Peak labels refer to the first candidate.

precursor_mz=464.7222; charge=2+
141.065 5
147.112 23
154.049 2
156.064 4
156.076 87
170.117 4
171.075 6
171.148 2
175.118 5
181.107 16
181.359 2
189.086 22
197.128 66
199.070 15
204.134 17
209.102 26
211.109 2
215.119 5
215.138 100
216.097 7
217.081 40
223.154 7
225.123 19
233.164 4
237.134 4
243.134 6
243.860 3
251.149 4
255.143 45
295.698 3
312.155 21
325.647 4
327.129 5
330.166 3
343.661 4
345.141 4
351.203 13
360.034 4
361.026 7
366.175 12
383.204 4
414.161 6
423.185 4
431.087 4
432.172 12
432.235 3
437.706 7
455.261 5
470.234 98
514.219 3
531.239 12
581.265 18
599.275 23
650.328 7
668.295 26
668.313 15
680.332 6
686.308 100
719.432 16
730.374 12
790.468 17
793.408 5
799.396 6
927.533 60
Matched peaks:
156.08  y1 +H
255.14  y2 +V
383.20  y3 +Q
470.23  y4 +S
599.28  y5 +E
686.31  y6 +S
343.66  y6(2+)
799.40  y7 +L
243.13  b2 +EL
330.17  b3 +S
237.13  y2-H2O
366.18  y3-NH3
581.27  y5-H2O
668.30  y6-H2O
225.12  b2-H2O
312.16  b3-H2O
215.14  a2
189.09  int(SE-CO)
199.07  int(SE-H2O)
216.10  int(SQ)
217.08  int(SE)
327.13  int(ESQ-H2O)
345.14  int(ESQ)
432.17  int(SESQ)
Sequence: ELSESQVH
Estimated probability: 99%
Mods: none; Formula: C38H61N11O16; Precursor error: +0.1 ppm; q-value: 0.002; Protein match: A-kinase anchor protein 12 (AKAP12, Q02952); Location: 883-890; Taxon: Homo sapiens; Neutral mass: 927.430 Da; Peptide ends: one end was not made by the enzyme

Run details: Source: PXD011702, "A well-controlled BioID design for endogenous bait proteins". Organism of origin: Homo sapiens. Conditions of this sample: strain: HCT116; material: cells; treatment: doxorubicin and biotin; dose: doxorubicin 1 µM; biotin 50 µM; time: 24 h; medium: McCoy's 5A with dialyzed FBS; extract: streptavidin enrichment of biotinylated proteins. The digestion used trypsin. MS instrument: Q Exactive. The peak lists were processed by MaxQuant, which moves fragments of known charge to their 1+ m/z.